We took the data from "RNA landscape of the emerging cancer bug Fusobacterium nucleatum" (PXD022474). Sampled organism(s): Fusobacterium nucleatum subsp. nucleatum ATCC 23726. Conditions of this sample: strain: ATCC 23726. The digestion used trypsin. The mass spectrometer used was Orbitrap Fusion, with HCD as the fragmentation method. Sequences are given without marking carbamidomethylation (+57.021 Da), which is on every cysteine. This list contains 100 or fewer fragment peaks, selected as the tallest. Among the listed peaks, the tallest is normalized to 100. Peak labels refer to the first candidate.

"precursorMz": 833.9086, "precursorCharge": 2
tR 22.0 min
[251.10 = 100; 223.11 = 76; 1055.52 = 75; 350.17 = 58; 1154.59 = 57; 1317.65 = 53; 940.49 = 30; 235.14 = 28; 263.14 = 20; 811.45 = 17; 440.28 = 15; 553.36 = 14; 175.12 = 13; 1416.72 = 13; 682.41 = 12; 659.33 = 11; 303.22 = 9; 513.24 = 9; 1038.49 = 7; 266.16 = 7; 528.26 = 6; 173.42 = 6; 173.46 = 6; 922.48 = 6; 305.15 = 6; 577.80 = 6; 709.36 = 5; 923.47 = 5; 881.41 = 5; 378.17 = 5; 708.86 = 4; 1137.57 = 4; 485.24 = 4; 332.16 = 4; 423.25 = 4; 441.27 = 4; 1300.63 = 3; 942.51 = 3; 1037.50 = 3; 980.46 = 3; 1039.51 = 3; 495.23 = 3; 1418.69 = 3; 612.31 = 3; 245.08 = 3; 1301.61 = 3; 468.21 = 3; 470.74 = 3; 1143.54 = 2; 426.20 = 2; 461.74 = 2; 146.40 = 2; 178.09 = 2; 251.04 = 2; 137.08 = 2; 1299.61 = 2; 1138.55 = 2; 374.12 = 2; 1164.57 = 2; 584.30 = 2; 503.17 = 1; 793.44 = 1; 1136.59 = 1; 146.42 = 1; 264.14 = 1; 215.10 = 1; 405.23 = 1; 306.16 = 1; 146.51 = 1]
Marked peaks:
ion	m/z
y(1) +R	175.12
y(2) +K	303.22
y(3) +H	440.28
y(4) +I	553.36
y(5) +E	682.41
y(6) +E	811.45
y(7) +E	940.49
y(7)²⁺	470.74
y(8) +D	1055.52
y(8)²⁺	528.26
y(9) +V	1154.59
y(9)²⁺	577.80
y(10) +Y	1317.65
y(10)²⁺	659.33
y(11) +V	1416.72
y(11)²⁺	708.86
b(2) +SY	251.10
b(3) +V	350.17
b(4) +Y	513.24
b(5) +V	612.31
y(3)-NH3	423.25
y(6)-H2O	793.44
y(7)-H2O	922.48
y(7)-NH3	923.47
y(7)-H2O²⁺	461.74
y(8)-H2O	1037.50
y(8)-NH3	1038.49
y(9)-H2O	1136.59
y(9)-NH3	1137.57
y(10)-NH3	1300.63
b(3)-H2O	332.16
b(4)-H2O	495.23
a(2)	223.11
a(4)	485.24
internal YV-CO	235.14
internal DE	245.08
internal YV	263.14
internal HK	266.16
internal DEE	374.12
internal YVD	378.17
internal YVY	426.20
y(11)²⁺ M+1	709.36
Peptide call: SYVYVDEEEIHKR - almost certain, 99%
Calculated monoisotopic mass: 1665.7999 Da
Precursor mass error: +1.7 ppm
Protein: C4-dicarboxylate anaerobic carrier (HMPREF0397_1069, D5RCY4)
Species: Fusobacterium nucleatum
Neutral mass: 1665.803 Da
Residues the ladder does not order: S1-Y2